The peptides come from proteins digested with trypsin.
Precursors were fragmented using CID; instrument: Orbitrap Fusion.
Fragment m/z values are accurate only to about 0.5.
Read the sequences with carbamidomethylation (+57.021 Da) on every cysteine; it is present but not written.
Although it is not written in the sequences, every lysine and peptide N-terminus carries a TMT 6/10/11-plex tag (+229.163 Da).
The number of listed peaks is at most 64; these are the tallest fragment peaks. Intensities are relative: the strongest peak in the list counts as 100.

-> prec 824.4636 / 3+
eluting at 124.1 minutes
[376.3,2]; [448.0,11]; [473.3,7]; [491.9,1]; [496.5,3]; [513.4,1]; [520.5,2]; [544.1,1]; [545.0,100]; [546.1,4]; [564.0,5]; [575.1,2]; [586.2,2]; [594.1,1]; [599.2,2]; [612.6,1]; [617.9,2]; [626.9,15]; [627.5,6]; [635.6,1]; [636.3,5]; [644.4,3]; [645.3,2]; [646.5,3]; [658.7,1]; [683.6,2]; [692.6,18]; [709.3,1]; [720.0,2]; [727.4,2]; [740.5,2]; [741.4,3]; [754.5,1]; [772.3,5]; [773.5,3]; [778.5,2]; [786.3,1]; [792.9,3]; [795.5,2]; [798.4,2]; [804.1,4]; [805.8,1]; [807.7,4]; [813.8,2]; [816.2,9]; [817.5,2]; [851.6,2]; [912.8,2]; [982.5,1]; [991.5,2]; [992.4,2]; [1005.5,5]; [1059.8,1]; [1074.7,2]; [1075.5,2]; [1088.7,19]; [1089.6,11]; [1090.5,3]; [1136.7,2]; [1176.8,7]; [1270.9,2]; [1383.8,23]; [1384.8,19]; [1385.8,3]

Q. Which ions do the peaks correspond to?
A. 448.0 is y6++ | 496.5 is y7++ | 1088.7 is y8 | 545.0 is y8++ | 473.3 is b3 | 772.3 is b6 | 564.0 is b10++ | 1383.8 is b13 | 692.6 is b13++ | 626.9 is b12-H2O++ | 1089.6 is y8 isotope | 1384.8 is b13 isotope

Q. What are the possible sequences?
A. DGAAPMPLGSSGLPPPPNPIK, probability 99%

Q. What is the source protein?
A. MIP plasma membrane transporter (PAPYR_2035, A0ABQ8UVS4), residues 197 to 217.

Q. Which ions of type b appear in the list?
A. b3, b6, b10 and b13.